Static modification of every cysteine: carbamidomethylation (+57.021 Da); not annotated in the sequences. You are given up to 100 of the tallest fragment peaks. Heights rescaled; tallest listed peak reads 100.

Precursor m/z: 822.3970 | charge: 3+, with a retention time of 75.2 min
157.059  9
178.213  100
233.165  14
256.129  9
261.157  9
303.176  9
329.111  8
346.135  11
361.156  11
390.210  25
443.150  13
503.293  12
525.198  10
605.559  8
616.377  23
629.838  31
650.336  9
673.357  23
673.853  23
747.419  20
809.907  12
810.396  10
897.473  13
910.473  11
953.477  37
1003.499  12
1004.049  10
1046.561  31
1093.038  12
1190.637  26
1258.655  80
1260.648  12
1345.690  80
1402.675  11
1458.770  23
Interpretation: GDNSSVSSLCISPDGK(gg)MLLSAGR
Match probability: 99%
Monoisotopic mass: 2464.1686 Da | Precursor error: +0.2 ppm | Intensity explained: 56% | Protein: WD repeat-containing protein 43 (WDR43, Q15061) | Position in protein: 166-188 | Protein's organism: Homo sapiens | Measured neutral mass: 2464.169 Da | Residues whose order the peaks leave open: G1-V6, S7-L9, P13-K16, A21-R23
Peaks accounted for: [(303.176, "y(3)"), (361.156, "internal-SLC"), (390.210, "y(4)"), (443.150, "b(5)-H2O"), (503.293, "y(5)"), (616.377, "y(6)"), (629.838, "y(11)^2"), (673.357, "y(12)^2"), (673.853, "y(12)^2 13C"), (747.419, "y(7)"), (809.907, "y(14)^2"), (953.477, "y(17)^2"), (1258.655, "y(11)"), (1345.690, "y(12)"), (1458.770, "y(13)")]

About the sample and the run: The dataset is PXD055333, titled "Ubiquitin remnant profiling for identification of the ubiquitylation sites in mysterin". The specimen is from Homo sapiens. Digest: trypsin. Mass spectrometer: Orbitrap Fusion Lumos. Fragmentation method: HCD.